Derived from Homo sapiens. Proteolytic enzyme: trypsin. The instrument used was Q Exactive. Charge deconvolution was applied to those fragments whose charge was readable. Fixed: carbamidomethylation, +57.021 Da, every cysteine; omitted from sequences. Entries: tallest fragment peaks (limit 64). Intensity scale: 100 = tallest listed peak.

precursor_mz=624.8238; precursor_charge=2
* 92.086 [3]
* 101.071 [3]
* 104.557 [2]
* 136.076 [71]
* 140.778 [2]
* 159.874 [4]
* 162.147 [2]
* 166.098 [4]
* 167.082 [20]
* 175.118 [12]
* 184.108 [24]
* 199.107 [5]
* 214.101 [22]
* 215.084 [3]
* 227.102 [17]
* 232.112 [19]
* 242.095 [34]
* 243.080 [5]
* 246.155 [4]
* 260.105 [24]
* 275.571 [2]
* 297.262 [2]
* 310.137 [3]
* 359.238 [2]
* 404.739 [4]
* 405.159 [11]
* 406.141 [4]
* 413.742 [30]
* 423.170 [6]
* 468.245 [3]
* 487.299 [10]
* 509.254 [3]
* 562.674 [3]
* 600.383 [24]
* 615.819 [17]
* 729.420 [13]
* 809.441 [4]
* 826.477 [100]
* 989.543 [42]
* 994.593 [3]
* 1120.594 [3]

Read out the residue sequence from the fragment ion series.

Neutral mass 1247.633 Da (precursor m/z 624.8238, 2+).

The y ions, taken from the C-terminus, build up from water plus a proton (19.018):
y1 175.118: +156.100 = R
y2 246.155: +71.037 = A
y3 359.238: +113.083 = L/I
y4 487.299: +128.061 = Q
y5 600.383: +113.084 = L/I
y6 729.420: +129.037 = E
y7 826.477: +97.057 = P
y8 989.543: +163.066 = Y
y9 1120.594: +131.051 = M
Going from the last y ion to the whole peptide (MH+): 128.05 = Q

b ions read from the N-terminal end; the starting point is a proton (1.007):
b2 260.105: +259.098 = possibly C(+57.02) + V, or M + Q (order not shown)
b3 423.170: +163.065 = Y

The peptide matched here is QMYPELQIAR; its mass is calculated as 1247.633 Da. The masses do not tell L from I, so that choice is not read from the ladders.

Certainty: confident, 99%
Annotation:
101.071,a(1)
136.076,Imm-Y
175.118,y(1)
199.107,int(PE-CO)
227.102,int(PE)
232.112,a(2)
242.095,b(2)-H2O
243.080,b(2)-NH3
246.155,y(2)
260.105,b(2)
359.238,y(3)
404.739,y(7)-H2O^2+
405.159,b(3)-H2O
406.141,b(3)-NH3
413.742,y(7)^2+
423.170,b(3)
468.245,int(PELQ)
487.299,y(4)
600.383,y(5)
615.819,precursor-H2O^2+
729.420,y(6)
809.441,y(7)-NH3
826.477,y(7)
989.543,y(8)
1120.594,y(9)